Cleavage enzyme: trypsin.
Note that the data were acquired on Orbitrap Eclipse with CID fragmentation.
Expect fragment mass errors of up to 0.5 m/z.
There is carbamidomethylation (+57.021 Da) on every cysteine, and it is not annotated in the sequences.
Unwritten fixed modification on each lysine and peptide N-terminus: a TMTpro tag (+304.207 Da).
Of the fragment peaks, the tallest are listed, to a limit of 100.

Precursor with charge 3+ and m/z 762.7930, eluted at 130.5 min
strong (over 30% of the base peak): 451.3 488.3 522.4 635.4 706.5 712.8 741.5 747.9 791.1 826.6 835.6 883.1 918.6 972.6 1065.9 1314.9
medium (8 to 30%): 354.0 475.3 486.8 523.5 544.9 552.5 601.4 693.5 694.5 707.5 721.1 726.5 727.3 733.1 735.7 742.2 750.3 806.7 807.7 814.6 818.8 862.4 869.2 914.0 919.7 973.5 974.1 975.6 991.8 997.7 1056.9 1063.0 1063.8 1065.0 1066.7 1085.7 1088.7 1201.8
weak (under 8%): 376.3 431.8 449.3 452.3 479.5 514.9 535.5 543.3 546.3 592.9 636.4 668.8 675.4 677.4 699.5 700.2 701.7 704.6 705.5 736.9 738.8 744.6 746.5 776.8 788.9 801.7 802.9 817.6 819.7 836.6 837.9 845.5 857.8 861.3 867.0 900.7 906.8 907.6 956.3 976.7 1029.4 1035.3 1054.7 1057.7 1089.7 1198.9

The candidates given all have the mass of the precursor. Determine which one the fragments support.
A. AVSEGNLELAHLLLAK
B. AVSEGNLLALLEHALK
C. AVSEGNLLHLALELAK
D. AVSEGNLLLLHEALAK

Selected: D, AVSEGNLLLLHEALAK.

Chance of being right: 99%
Marked peaks:
354.0	y4++
376.3	b1+
451.3	y1+
452.3	y1+ 13C
475.3	b2+
486.8	y6++
488.3	b7++
522.4	y2+
523.5	y2+ 13C
543.3	y7++
544.9	b8++
601.4	b9++
635.4	y3+
636.4	y3+ 13C
706.5	y4+
707.5	y4+ 13C
712.8	y10++
726.5	b11++
791.1	b12++
826.6	b13++
835.6	y5+
836.6	y5+ 13C
845.5	b6-NH3+
862.4	b6+
883.1	b14++
918.6	b15++
956.3	y15++
972.6	y6+
973.5	y6+ 13C
975.6	b7+
976.7	b7+ 13C
1085.7	y7+
1088.7	b8+
1089.7	b8+ 13C
1198.9	y8+
1201.8	b9+
1314.9	b10+